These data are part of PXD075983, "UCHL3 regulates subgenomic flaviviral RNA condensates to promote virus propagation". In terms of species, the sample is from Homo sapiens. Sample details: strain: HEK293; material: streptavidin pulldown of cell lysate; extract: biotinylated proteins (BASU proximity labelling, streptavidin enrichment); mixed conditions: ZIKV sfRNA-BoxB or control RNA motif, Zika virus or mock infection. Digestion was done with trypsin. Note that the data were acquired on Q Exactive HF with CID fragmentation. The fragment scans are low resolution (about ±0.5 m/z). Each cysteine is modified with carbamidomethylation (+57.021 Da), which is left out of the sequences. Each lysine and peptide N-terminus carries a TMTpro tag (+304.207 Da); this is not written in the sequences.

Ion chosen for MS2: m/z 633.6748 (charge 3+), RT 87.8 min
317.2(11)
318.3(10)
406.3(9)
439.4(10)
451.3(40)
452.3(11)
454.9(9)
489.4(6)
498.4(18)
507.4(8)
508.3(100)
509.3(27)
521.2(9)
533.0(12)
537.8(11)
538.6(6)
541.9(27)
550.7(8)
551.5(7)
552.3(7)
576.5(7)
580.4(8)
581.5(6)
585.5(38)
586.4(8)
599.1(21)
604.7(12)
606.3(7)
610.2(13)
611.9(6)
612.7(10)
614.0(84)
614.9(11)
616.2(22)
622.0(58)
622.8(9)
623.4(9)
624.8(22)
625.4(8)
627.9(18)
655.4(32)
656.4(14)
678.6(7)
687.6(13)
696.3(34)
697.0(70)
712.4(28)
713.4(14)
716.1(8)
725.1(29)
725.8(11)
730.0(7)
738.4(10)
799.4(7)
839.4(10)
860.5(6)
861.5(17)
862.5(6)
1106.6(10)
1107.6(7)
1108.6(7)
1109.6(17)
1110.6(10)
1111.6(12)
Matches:
#1 SAFGATSSSSGFGK: 99%
Chemical formula: C71[13C]14H133N17[15N]4O27 | Precursor mass error: -0.3 ppm | Share of listed intensity explained: 51% | Cleavages seen: 8 of 13 | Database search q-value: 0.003 | Neutral mass: 1898.003 Da | Specificity: one end was not made by the enzyme
What each peak is: y1 at 451.3, y1 iso1 at 452.3, b7-H2O(2+) at 454.9, b8-H2O(2+) at 498.4, b8(2+) at 507.4, y2 at 508.3, y2 iso1 at 509.3, b9-H2O(2+) at 541.9, b9(2+) at 550.7, b10-H2O(2+) at 585.5, b11-H2O(2+) at 614.0, prec-H2O(3+) at 627.9, y3 at 655.4, y3 iso1 at 656.4, b12(2+) at 696.3, y4 at 712.4, y4 iso1 at 713.4, b13(2+) at 725.1, b5 at 738.4, y5 at 799.4, b6 at 839.4